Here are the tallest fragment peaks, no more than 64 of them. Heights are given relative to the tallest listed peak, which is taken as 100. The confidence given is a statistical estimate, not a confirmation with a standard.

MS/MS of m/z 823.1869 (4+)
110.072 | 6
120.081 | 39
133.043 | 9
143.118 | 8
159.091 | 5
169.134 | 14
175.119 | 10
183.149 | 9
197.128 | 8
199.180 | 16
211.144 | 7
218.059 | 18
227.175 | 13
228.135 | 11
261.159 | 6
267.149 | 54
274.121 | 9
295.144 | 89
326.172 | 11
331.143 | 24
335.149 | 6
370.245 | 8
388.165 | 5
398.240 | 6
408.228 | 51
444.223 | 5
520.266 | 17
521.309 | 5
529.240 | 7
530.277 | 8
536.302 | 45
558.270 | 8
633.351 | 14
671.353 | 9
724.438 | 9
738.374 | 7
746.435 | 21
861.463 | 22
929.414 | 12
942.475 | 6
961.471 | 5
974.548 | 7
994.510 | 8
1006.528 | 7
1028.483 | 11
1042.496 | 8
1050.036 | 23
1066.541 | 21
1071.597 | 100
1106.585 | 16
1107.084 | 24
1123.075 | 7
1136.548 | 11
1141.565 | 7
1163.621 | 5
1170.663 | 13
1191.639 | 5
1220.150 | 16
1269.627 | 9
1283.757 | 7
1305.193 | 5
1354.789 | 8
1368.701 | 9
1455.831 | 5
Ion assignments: 175.119 -> y1, 335.149 -> y2, 520.266 -> y3, 633.351 -> y4, 746.435 -> y5, 861.463 -> y6, 974.548 -> y7, 1071.597 -> y8, 536.302 -> y8^2+, 1170.663 -> y9, 1283.757 -> y10, 1354.789 -> y11, 1455.831 -> y12, 1006.528 -> y17^2+, 671.353 -> y17^3+, 1050.036 -> y18^2+, 1106.585 -> y19^2+, 1220.150 -> y22^2+, 1305.193 -> y24^2+, 295.144 -> b2, 408.228 -> b3, 521.309 -> b4, 738.374 -> b6, 267.149 -> a2, 169.134 -> VP-28 internal, 183.149 -> PL-28 internal, 197.128 -> VP internal, 199.180 -> LL-28 internal, 211.144 -> PL internal, 218.059 -> C(cam)G internal, 227.175 -> LL internal, 228.135 -> GLG internal, 261.159 -> FL internal, 274.121 -> LC(cam) internal, 326.172 -> PLD internal, 331.143 -> LC(cam)G internal, 388.165 -> C(cam)GLG internal, 110.072 -> H immonium, 120.081 -> F immonium, 133.043 -> C(cam) immonium, 1107.084 -> y19^2+ 13C
First choice: FFLLC(cam)GLGGIISC(cam)GTTHTALVPLDLIK(cam)C(cam)R (0.90)
Modifications: carbamidomethylation on C5, carbamidomethylation on C13, carbamidomethylation on K27 and carbamidomethylation on C28; Formula: C147H241N39O40S3; Monoisotopic mass: 3288.7185 Da; Cleavages seen: 21 of 28; From protein: Solute carrier family 25 member 3 (Slc25a3, G5E902); Protein positions: 60-88; Measured neutral mass: 3288.718 Da; Order not shown by the fragments: G8-I10, C13-H17

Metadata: The sample originates from Mus musculus. The sample: genotype: wild type; material: heart; extract: integral membrane fraction (carbonate-extracted); time: adult. Protease for the digest: trypsin.